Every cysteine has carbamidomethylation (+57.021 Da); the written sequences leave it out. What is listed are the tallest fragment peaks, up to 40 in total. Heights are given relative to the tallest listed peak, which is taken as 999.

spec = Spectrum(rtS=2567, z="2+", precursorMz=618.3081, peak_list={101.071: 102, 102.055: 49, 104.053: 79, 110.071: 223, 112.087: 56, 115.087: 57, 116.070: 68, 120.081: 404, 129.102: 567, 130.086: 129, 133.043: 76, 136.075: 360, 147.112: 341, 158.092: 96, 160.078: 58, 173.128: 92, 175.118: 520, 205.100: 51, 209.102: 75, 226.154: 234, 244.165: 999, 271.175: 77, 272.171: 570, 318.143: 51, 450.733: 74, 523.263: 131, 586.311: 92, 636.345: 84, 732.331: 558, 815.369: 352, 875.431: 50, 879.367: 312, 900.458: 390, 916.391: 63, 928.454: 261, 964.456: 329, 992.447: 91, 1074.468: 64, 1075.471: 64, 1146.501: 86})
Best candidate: MTLRDDM[+15.9949]IPK, probability 0.90
Theoretical neutral mass: 1234.6050 Da; Precursor mass error: -2.7 ppm; Explained intensity: 53%; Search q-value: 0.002; Protein's organism: Homo sapiens; Precursor neutral mass: 1234.602 Da
Peak assignments: 244.165 y2 | 129.102 y1-H2O | 732.331 b6 | 815.369 b7-CH4SO | 147.112 y1 | 964.456 a8 | 879.367 b7 | 928.454 b8-CH4SO | 226.154 y2-H2O | 130.086 y1-NH3 | 586.311 p-CH4SO 2+ | 992.447 b8 | 104.053 Imm-M | 112.087 Imm-R-NH3 | 205.100 a2

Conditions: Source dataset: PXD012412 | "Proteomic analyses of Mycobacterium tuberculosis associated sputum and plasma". The study's record names Mycobacterium tuberculosis and Homo sapiens. Sample conditions: extract: FASP tryptic digest. Digest: trypsin. Instrument: Q Exactive (fragmentation by HCD).